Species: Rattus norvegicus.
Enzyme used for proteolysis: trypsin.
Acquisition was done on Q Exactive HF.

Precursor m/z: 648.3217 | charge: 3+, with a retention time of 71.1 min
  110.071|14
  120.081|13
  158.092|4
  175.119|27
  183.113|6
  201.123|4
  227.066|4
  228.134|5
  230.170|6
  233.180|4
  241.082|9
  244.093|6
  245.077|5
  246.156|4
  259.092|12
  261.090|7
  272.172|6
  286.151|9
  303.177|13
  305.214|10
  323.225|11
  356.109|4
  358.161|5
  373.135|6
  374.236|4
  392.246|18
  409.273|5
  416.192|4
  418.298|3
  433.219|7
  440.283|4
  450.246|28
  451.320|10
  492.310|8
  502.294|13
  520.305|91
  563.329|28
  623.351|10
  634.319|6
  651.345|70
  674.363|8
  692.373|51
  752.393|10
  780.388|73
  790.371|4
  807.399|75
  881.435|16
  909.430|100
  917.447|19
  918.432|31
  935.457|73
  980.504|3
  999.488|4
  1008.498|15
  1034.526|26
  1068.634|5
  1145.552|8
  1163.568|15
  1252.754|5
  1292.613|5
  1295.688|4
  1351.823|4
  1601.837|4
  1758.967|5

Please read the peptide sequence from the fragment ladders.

With a charge of 3+, the precursor at m/z 648.3217 amounts to 1941.943 Da as a neutral molecule.

Reading the y ions from the C-terminus, with water plus a proton (19.018) as the start:
y1 175.119: +156.101 = R
y2 303.177: +128.058 = Q
y3 450.246: +147.069 = F
y4 563.329: +113.083 = L/I
y5 692.373: +129.044 = E
y6 807.399: +115.026 = D
y7 935.457: +128.058 = Q
y8 1034.526: +99.069 = V
y9 1163.568: +129.042 = E
y10 1292.613: +129.045 = E
Last y -> MH+ (whole peptide): 650.34 = a gap (residues unknown)

Start at 1.007 (a proton) and follow the b series from the N-terminus:
b1 392.246: +391.239 = S with the terminal +304.21
b2 520.305: +128.059 = Q
b3 651.345: +131.040 = M
b4 780.388: +129.043 = E
b5 909.430: +129.042 = E
b6 1008.498: +99.068 = V

Result: [TMTpro]-SQMEEVQDELFQR, 1941.943 Da (calculated). Note that the steps do not separate L from I.

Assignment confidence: very high, 99%
Peaks accounted for: 909.430 b5; 520.305 b2; 807.399 y6; 780.388 b4; 935.457 y7; 651.345 b3; 692.373 y5; 918.432 y7-NH3; 563.329 y4; 450.246 y3; 175.119 y1; 1034.526 y8; 917.447 y7-H2O; 392.246 b1; 881.435 a5; 1163.568 y9; 1008.498 b6; 502.294 b2-H2O; 120.081 imm. F; 303.177 y2; 259.092 internal EE; 752.393 a4; 623.351 a3; 305.214 cleaved tag; 286.151 y2-NH3; 241.082 internal EE-H2O; 674.363 y5-H2O; 1145.552 y9-H2O; 492.310 a2; 261.090 internal ME; 433.219 y3-NH3; 244.093 internal QD; 373.135 internal QDE; 634.319 b3-NH3; 245.077 internal DE; 228.134 internal VQ; 1292.613 y10; 358.161 internal EEV; 227.066 internal DE-H2O; 158.092 y1-NH3; 790.371 y6-NH3; 980.504 a6